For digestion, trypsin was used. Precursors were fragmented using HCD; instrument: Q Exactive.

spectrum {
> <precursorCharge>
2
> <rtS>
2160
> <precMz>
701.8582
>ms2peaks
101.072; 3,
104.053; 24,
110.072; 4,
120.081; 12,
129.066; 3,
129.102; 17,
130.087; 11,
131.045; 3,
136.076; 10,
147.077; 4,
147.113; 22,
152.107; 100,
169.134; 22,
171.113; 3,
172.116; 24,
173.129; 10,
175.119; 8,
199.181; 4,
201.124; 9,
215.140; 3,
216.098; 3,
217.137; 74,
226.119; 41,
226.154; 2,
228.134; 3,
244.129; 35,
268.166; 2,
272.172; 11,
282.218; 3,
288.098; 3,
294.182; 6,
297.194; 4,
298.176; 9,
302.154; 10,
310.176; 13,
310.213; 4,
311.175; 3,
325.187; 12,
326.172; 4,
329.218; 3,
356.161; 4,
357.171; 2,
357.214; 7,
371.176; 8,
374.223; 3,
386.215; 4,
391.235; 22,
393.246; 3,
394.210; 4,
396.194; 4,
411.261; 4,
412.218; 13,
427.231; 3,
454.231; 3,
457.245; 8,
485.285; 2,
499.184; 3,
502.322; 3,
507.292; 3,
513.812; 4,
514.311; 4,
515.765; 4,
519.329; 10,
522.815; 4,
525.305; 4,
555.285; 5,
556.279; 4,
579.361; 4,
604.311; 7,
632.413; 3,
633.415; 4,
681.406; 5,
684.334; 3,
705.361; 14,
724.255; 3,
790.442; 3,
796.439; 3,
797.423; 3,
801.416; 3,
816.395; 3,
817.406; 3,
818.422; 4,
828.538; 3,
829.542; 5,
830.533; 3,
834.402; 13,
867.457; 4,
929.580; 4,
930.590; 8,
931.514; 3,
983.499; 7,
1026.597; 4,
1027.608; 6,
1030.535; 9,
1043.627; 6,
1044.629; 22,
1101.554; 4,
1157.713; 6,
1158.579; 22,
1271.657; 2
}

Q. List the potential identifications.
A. MLGAK[Crotonyl]ETFFYK
How sure: probable, 90%

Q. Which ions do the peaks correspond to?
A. [(147.113, "y1"), (310.176, "y2"), (457.245, "y3"), (604.311, "y4"), (705.361, "y5"), (834.402, "y6"), (1030.535, "y7"), (515.765, "y7^2+"), (1101.554, "y8"), (1158.579, "y9"), (1271.657, "y10"), (302.154, "b3"), (129.102, "y1-18"), (130.087, "y1-17"), (816.395, "y6-18"), (217.137, "a2"), (325.187, "GAK[Crotonyl] internal"), (396.194, "TFF internal"), (454.231, "GAK[Crotonyl]E internal"), (104.053, "M immonium"), (120.081, "F immonium"), (136.076, "Y immonium")]

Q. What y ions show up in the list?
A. y1, y2, y3, y4, y5, y6, y7, y8, y9 and y10.

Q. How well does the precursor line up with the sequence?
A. Since the calculated m/z is 701.8574, the error works out to +1.1 ppm.

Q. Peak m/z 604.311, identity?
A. m/z 604.311 corresponds to y4, i.e. the last 4 residues (FFYK), charge 1+.

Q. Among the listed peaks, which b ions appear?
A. b3.